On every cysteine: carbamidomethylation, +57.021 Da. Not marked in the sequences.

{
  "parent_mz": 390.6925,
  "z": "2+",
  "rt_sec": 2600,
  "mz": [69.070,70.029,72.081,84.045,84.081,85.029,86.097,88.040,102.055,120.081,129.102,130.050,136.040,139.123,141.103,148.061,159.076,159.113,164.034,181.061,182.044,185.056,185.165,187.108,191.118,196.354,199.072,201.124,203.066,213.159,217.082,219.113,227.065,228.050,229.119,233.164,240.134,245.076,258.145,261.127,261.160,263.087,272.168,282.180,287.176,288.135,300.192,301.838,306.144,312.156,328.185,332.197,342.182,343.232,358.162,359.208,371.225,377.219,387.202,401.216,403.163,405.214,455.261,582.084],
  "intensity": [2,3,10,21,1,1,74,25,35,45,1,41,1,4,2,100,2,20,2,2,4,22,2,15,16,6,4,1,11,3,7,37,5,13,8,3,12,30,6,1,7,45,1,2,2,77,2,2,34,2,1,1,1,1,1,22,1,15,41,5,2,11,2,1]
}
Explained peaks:
72.08,Imm-V
84.05,Imm-E-H2O
86.10,Imm-L/I
88.04,Imm-D
102.06,Imm-E
120.08,Imm-F
130.05,y_1-H2O
148.06,y_1
159.08,internal AS
159.11,internal SV-CO
185.17,internal VI-CO
187.11,internal SV
191.12,a_2
201.12,internal ID-CO
213.16,internal VI
219.11,b_2
229.12,internal ID
240.13,internal ASV-H2O
245.08,y_2-H2O
258.15,internal ASV
263.09,y_2
282.18,internal SVI-H2O
288.14,b_3-H2O
300.19,internal SVI
306.14,b_3
328.19,internal VID
358.16,y_3-H2O
377.22,a_4
387.20,b_4-H2O
405.21,b_4
Ranked matches:
1) FASVIDE (0.95)
Precursor mass error: +0.4 ppm
Bonds covered: 5 of 6
Neutral mass: 779.370 Da
Order taken from the database: F1-A2

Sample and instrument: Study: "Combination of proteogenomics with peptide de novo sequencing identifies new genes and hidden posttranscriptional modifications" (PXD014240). Derived from Sordaria macrospora. The sample: strain: R19027 (wild type); genotype: wild type; genome: PRJNA391581; material: mycelium; time: 7 days; medium: BMM liquid medium; method: trypsin digestion, pH 8. Proteolysis was carried out with trypsin.